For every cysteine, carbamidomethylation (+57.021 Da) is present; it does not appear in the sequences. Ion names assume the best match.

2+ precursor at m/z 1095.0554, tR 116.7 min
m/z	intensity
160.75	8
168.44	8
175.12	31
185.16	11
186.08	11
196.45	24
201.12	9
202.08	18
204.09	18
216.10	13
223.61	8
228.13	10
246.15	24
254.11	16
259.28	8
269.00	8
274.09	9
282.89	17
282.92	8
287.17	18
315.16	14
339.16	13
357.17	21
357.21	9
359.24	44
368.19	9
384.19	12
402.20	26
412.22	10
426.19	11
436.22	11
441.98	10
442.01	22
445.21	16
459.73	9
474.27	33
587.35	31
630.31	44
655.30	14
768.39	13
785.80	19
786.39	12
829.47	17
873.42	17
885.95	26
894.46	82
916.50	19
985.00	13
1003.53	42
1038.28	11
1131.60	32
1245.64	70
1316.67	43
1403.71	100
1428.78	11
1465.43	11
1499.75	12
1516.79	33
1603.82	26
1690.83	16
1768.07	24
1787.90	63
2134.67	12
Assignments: 175.12 (y1 +R); 246.15 (y2 +A); 359.24 (y3 +I); 474.27 (y4 +D); 587.35 (y5 +L); 829.47 (y7 +EI); 916.50 (y8 +S); 1003.53 (y9 +S); 1131.60 (y10 +Q); 1245.64 (y11 +N); 1316.67 (y12 +A); 1403.71 (y13 +S); 1516.79 (y14 +L); 1603.82 (y15 +S); 1787.90 (y17 +PS); 894.46 (y17^2+); 202.08 (b3 +SGG); 315.16 (b4 +L); 402.20 (b5 +S); 786.39 (b9); 873.42 (b10 +S); 1499.75 (y14-NH3); 885.95 (y17-NH3^2+); 384.19 (b5-H2O); 655.30 (b8-H2O); 768.39 (b9-H2O); 287.17 (a4); 201.12 (internal LS); 216.10 (internal QS); 228.13 (internal GGL)
Best hit: SGGLSPSSLSANQSSEILDIAR
Confidence: 99%
Elemental formula: C90H153N27O36
Theoretical neutral mass: 2188.0972 Da
Precursor error: -0.4 ppm
Bonds covered: 17 of 21
Residues whose order the peaks leave open: S1-G3, P6-S7, E16-I17

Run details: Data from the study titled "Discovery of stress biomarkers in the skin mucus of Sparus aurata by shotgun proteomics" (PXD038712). Sample organism: Sparus aurata. The sample: material: skin mucus; treatment: hypoxia. Digestion: trypsin. Recorded on Q Exactive.